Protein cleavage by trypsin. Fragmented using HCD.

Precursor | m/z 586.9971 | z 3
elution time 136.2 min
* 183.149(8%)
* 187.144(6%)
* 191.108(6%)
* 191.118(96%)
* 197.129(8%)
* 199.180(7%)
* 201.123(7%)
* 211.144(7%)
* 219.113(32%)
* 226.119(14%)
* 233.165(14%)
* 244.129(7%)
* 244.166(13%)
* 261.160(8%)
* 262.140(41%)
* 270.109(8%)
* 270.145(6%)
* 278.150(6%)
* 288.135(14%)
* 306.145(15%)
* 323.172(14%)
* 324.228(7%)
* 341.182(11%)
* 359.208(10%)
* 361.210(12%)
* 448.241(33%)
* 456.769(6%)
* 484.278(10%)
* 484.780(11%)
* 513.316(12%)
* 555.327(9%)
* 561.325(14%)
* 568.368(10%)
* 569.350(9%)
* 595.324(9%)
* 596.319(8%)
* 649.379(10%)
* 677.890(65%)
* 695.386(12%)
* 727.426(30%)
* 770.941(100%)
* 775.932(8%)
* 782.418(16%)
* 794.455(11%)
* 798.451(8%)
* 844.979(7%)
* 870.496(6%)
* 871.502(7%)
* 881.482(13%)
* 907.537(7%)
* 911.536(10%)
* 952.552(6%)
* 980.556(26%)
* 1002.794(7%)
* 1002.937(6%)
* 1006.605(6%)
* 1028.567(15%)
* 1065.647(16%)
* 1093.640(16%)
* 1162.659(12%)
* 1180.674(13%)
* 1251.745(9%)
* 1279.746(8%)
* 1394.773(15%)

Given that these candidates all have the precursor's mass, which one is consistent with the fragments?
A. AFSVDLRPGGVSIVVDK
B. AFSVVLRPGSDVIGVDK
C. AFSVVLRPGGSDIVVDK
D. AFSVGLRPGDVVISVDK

D, i.e. AFSVGLRPGDVVISVDK.

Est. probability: 0.99
Fragment assignments: 191.118 (a2), 201.123 (int(IS)), 219.113 (b2), 244.129 (y2-H2O), 262.140 (y2), 270.109 (int(PGD)), 278.150 (a3), 288.135 (b3-H2O), 306.145 (b3), 361.210 (y3), 448.241 (y4), 561.325 (y5), 649.379 (y12²⁺), 677.890 (y13²⁺), 727.426 (y14²⁺), 770.941 (y15²⁺), 1028.567 (y10), 1279.746 (y12-H2O)